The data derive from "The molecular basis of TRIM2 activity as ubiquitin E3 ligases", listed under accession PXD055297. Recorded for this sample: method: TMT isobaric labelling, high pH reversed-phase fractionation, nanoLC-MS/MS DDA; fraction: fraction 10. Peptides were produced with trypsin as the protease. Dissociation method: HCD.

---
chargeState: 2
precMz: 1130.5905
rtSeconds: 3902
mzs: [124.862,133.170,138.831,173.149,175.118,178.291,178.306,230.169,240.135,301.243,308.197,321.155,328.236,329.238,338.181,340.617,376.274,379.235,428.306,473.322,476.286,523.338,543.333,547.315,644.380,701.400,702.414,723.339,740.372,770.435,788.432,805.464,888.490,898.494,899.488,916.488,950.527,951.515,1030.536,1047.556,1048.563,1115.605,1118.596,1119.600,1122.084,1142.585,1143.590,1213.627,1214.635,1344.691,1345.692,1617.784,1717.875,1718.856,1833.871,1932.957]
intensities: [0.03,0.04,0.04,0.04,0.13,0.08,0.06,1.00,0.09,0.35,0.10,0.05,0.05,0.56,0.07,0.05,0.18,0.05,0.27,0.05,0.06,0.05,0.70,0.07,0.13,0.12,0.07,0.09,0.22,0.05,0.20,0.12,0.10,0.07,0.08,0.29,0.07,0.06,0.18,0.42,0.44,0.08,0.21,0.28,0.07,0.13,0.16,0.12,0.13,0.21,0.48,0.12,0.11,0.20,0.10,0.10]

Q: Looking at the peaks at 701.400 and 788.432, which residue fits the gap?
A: Subtraction gives 87.032, which matches the residue mass of serine (S) (87.032).

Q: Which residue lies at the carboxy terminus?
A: R, arginine.

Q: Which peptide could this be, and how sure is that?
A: [TMT6plex]-VVDTGSQPEAPPLPAAYYR
Conf.: almost certain

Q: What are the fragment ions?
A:
175.12 y1
338.18 y2
740.37 y6
1047.56 y9
1118.60 y10
1344.69 y12
329.24 b1
428.31 b2
543.33 b3
644.38 b4
701.40 b5
788.43 b6
916.49 b7
1142.59 b9
1213.63 b10
321.16 y2-NH3
723.34 y6-NH3
1030.54 y9-NH3
301.24 a1
888.49 a7
1122.08 prec-NH3++
240.14 PAA internal
308.20 PPL internal
379.24 APPL internal
476.29 PPLPA internal
230.17 tag ion
1048.56 y9 13C
1119.60 y10 13C
1143.59 b9 13C
1214.64 b10 13C

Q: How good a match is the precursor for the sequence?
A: The error is -3.3 ppm, given a calculated m/z of 1130.5942.

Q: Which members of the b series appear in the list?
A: b1, b2, b3, b4, b5, b6, b7, b9 and b10.

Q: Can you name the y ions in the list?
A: y1, y2, y6, y9, y10 and y12.